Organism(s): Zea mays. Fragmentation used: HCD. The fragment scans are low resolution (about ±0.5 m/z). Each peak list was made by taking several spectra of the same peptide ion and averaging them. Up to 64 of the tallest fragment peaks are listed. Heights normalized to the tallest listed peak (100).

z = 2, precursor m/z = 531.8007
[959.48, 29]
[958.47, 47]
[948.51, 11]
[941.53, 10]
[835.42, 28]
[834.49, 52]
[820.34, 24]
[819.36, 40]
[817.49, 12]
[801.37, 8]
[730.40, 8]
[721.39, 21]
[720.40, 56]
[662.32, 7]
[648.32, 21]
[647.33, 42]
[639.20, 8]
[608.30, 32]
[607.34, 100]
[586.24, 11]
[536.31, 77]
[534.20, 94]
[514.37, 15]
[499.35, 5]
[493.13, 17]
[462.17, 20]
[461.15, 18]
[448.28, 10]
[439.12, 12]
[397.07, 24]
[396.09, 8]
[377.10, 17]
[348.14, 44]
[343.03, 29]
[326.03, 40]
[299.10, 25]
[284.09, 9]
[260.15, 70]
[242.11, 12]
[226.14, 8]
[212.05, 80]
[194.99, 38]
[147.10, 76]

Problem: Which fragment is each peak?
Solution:
y1	147.10
b2-NH3	212.05
y2-H2O	242.11
y2	260.15
b3-NH3	326.03
b3	343.03
b4-NH3	439.12
a5	499.35
y4	536.31
y5	607.34
y5 13C	608.30
a6	662.32
y6	720.40
y6 13C	721.39
y7-NH3	817.49
y7	834.49
y7 13C	835.42
y8	948.51

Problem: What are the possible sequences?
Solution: NNNLAYLLK
Estimated confidence: 99%
Could also be: none found